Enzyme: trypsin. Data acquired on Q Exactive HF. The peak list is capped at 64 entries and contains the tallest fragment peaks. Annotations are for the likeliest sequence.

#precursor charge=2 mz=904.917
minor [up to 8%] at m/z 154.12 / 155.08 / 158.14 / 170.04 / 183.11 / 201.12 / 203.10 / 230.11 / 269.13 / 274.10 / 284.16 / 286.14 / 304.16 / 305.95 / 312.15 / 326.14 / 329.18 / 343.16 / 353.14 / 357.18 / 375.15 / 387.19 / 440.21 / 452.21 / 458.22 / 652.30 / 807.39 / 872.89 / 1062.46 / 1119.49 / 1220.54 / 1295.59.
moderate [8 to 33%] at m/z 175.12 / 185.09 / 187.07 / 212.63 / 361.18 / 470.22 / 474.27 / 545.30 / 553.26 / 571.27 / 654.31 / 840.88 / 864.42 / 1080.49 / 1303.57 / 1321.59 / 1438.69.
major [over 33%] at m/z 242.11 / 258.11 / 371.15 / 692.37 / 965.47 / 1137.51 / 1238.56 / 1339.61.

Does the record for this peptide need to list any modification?
The answer is yes: acetylation on the N-terminus.

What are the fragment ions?
y1 +R 175.12, y2 +E 304.16, y3 +G 361.18, y4 +I 474.27, y5 +A 545.30, y6 +F 692.37, y7 +D 807.39, y8 +G 864.42, y9 +T 965.47, y10 +D 1080.49, y11 +G 1137.51, y12 +T 1238.56, y13 +T 1339.61, y14 +V 1438.69, b2 +(+42.01)-AA 185.09, b3 +G 242.11, b4 +E 371.15, b5 +V 470.22, b6 +T 571.27, y11-H2O 1119.49, y12-H2O 1220.54, y13-H2O 1321.59, b4-H2O 353.14, b5-H2O 452.21, b6-H2O 553.26, b7-H2O 654.31, a4 343.16, internal VT-H2O 183.11, internal GE 187.07, internal VT 201.12, internal TT 203.10, internal AGE 258.11, internal TGD 274.10, internal GEV 286.14, internal AGEV 357.18, internal TTGD 375.15, internal GEVT 387.19

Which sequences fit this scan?
(+42.01)-AAGEVTTGDTGDFAIGER (firm, 99%)